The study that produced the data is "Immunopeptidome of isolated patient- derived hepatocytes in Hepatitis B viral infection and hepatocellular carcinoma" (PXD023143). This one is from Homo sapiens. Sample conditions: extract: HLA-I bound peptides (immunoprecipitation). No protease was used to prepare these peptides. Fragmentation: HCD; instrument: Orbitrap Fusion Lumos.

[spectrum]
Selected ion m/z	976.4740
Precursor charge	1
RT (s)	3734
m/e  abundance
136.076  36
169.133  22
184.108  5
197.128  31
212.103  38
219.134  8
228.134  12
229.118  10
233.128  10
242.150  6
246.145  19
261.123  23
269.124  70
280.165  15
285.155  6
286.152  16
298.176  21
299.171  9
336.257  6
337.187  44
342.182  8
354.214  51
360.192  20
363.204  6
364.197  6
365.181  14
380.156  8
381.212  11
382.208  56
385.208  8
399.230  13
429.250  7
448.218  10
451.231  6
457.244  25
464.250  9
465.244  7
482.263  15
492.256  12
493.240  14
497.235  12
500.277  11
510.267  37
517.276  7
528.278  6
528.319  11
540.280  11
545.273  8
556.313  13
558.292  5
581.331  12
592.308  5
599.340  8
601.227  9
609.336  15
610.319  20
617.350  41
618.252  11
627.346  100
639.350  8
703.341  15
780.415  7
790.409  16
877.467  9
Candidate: DAYPNGLQV
Probability: 0.99
Modified residues: none
Molecular formula: C43H65N11O15
Calculated monoisotopic mass: 975.4662 Da
Precursor error: +0.6 ppm
Intensity explained: 37%
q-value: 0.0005
From protein: Endothelin-converting enzyme 1 (ECE1, P42892)
Species: Homo sapiens
Observed mass: 975.467 Da
Residues whose order the peaks leave open: D1-A2, P4-G6, Q8-V9
Fragment matches: 136.076 Y immonium; 228.134 y2-H2O; 246.145 y2; 269.124 internal PNG; 285.155 internal NGL; 299.171 internal GLQ; 382.208 internal PNGL; 399.230 y4-NH3; 510.267 internal PNGLQ; 601.227 b6-NH3; 610.319 y6-NH3; 618.252 b6; 627.346 y6; 790.409 y7
Likely also present: VPYPVTTTV, charge 1, m/z 976.54; its peaks: 197.128 b2; 219.134 y2; 360.192 b3; 457.244 b4; 556.313 b5; 617.350 y6; 780.415 y7; 877.467 y8